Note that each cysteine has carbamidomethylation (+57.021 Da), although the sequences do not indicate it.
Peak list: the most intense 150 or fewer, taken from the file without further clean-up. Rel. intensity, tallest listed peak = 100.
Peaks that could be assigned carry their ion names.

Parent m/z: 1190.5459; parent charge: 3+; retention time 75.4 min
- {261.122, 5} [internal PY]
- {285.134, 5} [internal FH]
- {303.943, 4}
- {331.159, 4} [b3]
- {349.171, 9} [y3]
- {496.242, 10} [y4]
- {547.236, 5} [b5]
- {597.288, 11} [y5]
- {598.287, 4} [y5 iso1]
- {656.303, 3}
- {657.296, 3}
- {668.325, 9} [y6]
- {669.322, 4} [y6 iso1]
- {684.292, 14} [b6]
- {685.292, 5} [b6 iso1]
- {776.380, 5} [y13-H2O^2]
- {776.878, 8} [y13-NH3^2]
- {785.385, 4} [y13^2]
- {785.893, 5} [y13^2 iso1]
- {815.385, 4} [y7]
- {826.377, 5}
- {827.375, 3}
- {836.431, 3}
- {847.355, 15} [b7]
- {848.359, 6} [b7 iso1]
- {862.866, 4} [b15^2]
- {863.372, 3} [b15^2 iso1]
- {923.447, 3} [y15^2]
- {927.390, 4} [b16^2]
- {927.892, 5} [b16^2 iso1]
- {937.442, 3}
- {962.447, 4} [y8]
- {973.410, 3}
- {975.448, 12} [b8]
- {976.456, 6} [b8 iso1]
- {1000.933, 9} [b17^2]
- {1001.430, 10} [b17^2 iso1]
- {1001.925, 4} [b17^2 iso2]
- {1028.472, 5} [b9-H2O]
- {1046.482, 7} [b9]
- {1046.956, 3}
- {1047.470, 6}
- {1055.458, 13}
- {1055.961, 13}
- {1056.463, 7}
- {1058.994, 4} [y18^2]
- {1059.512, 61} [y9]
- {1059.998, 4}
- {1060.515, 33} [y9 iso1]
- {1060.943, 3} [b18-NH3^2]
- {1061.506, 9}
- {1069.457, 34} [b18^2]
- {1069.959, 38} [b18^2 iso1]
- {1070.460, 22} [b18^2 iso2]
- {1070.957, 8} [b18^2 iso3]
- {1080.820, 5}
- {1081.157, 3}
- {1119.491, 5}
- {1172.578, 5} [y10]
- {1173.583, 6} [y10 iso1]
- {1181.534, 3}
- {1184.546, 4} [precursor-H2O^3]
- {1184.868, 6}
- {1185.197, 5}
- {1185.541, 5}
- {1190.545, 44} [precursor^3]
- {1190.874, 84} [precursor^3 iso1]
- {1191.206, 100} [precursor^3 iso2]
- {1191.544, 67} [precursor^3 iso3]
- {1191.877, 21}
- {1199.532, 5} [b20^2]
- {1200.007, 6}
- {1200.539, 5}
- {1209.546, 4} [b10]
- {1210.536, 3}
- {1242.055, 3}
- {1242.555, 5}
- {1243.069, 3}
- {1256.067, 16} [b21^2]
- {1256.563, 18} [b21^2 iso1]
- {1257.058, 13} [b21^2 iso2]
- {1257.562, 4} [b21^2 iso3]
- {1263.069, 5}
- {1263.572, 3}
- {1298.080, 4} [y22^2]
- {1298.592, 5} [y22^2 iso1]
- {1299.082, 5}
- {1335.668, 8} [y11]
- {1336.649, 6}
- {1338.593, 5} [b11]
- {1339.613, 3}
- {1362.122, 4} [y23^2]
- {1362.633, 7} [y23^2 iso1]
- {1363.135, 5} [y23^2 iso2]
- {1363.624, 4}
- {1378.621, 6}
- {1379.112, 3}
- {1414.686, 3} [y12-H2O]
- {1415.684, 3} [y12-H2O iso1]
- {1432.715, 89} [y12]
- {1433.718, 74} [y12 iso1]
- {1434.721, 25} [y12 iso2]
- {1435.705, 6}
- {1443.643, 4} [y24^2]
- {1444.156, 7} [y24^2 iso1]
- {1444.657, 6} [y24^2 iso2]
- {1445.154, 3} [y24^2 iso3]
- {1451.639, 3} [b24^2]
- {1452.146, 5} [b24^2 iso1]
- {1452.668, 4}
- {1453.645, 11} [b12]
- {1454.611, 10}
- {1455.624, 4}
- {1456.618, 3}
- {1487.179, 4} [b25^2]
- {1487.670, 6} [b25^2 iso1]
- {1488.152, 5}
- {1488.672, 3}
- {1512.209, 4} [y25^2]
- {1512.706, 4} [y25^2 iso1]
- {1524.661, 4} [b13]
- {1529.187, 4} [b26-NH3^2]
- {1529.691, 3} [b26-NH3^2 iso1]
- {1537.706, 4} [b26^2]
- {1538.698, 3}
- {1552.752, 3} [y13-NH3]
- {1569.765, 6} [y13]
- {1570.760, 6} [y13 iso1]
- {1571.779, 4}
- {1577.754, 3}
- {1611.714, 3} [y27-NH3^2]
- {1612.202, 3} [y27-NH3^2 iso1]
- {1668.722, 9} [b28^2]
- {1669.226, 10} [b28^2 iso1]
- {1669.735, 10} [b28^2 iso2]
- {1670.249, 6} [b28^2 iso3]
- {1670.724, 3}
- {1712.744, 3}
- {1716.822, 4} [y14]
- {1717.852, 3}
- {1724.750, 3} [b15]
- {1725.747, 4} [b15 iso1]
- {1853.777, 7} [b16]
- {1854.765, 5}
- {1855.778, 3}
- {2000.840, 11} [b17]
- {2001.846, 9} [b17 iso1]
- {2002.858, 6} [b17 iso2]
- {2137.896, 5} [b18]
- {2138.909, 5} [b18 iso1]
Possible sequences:
1) SKDSEHYKAYEDAAEEFHPYIPFFATFDSK	near certain, 99%
PTMs: none | Monoisotopic mass: 3568.6099 Da | Matched intensity: 82% | Backbone bonds with an ion: 24 of 29 | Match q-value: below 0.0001 | Protein: Calsequestrin-1 (Casq1, O09165) | Protein positions: 188-217 | Species: Mus musculus | Observed mass: 3568.616 Da | Order not shown by the fragments: S1-D3, S4-E5, A14-E15, S29-K30

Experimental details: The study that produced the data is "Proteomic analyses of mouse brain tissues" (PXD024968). The sample was obtained from Mus musculus. Enzyme: trypsin. MS instrument: Q Exactive HF | fragmentation: HCD.